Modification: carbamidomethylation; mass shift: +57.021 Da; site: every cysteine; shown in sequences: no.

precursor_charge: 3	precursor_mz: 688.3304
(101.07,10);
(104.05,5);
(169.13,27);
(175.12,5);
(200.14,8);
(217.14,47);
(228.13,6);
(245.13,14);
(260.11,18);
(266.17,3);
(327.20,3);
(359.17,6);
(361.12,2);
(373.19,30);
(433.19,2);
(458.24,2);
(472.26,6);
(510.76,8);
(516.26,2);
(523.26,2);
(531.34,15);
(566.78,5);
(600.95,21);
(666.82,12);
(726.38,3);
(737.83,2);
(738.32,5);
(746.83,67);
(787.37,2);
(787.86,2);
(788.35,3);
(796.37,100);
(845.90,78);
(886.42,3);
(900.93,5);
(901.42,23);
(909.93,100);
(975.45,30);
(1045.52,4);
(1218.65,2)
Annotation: 175.12 = y1 +R | 531.34 = y4 +TRV | 266.17 = y4++ | 516.26 = y8++ | 566.78 = y9++ +T | 666.82 = y11++ +EA | 746.83 = y12++ +C | 796.37 = y13++ +V | 845.90 = y14++ +V | 909.93 = y15++ +Q | 975.45 = y16++ +M | 245.13 = b2 +IM | 373.19 = b3 +Q | 472.26 = b4 +V | 726.38 = y6-NH3 | 886.42 = y7-NH3 | 737.83 = y12-H2O++ | 738.32 = y12-NH3++ | 787.37 = y13-H2O++ | 787.86 = y13-NH3++ | 900.93 = y15-H2O++ | 901.42 = y15-NH3++ | 217.14 = a2 | 200.14 = internal QV-CO | 228.13 = internal QV | 260.11 = internal MQ | 327.20 = internal QVV | 359.17 = internal MQV | 361.12 = internal CEA | 458.24 = internal MQVV | 101.07 = imm(Q) | 104.05 = imm(M)
Suggested sequence: IMQVVCEATQCPDTRVR
Certainty: confident, 99%
Close rivals: none
Modifications: only the fixed ones
Chemical formula: C83H143N27O28S3
Calculated monoisotopic mass: 2061.9758 Da
Error: -3.1 ppm
Matched intensity: 90%
Protein match: Importin subunit beta-1 (KPNB1, Q14974)
Neutral mass: 2061.969 Da
Residues whose order the peaks leave open: E7-A8, Q10-D13, T14-V16

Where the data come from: Species of origin: Homo sapiens. Ion dissociation was performed by HCD.